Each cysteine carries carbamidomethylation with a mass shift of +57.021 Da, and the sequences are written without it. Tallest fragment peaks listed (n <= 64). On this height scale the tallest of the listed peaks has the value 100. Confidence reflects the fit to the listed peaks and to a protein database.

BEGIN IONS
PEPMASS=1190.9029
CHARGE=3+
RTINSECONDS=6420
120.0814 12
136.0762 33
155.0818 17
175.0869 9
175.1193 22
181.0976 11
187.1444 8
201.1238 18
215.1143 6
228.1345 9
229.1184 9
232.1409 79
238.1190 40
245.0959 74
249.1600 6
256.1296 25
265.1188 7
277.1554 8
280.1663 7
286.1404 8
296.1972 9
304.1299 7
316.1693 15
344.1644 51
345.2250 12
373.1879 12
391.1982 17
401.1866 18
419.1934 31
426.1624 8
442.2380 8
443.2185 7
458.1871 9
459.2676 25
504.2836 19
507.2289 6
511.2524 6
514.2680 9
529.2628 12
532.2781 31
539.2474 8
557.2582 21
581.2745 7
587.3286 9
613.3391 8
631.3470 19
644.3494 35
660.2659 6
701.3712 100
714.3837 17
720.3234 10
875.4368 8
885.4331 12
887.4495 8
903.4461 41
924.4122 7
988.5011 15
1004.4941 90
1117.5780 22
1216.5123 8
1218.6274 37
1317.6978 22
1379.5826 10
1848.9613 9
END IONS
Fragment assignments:
175.1193 y1
232.1409 y2
345.2250 y3
459.2676 y4
587.3286 y5
644.3494 y6
701.3712 y7
903.4461 y8
1004.4941 y9
1117.5780 y10
1218.6274 y11
1317.6978 y12
1848.9613 y17
229.1184 b2
286.1404 b3
458.1871 b5
557.2582 b6
720.3234 b7
924.4122 b9
1216.5123 b11
1379.5826 b12
215.1143 y2-NH3
442.2380 y4-NH3
539.2474 b6-H2O
201.1238 a2
529.2628 a6
155.0818 PG internal
228.1345 NI internal
238.1190 PGT-H2O internal
245.0959 PM[Oxidation] internal
249.1600 YI-CO internal
256.1296 PGT internal
265.1188 TY internal
277.1554 YI internal
304.1299 TW[Oxidation] internal
344.1644 PM[Oxidation]V internal
401.1866 M[Oxidation]VPG internal
419.1934 PGTY internal
507.2289 YPM[Oxidation]V internal
532.2781 PGTYI internal
631.3470 PGTYIV internal
120.0814 F immonium
136.0762 Y immonium
Proposed sequence: DLGDGVYGFEYYPM[Oxidation]VPGTYIVTITW[Oxidation]GGQNIGR
Posterior probability: 70%

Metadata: The sample was prepared from Homo sapiens. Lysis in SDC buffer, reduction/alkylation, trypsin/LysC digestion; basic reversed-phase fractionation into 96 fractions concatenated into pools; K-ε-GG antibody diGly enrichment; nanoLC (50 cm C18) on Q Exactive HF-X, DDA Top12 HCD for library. The sample: strain: U2OS; material: cells; treatment: MG132 (proteasome inhibitor); dose: 10 µM; time: 4 h; medium: DMEM with 10% fetal bovine serum; extract: diGly (K-ε-GG) antibody enrichment; fraction: pool P1. For digestion, trypsin was used. Fragmentation used: HCD.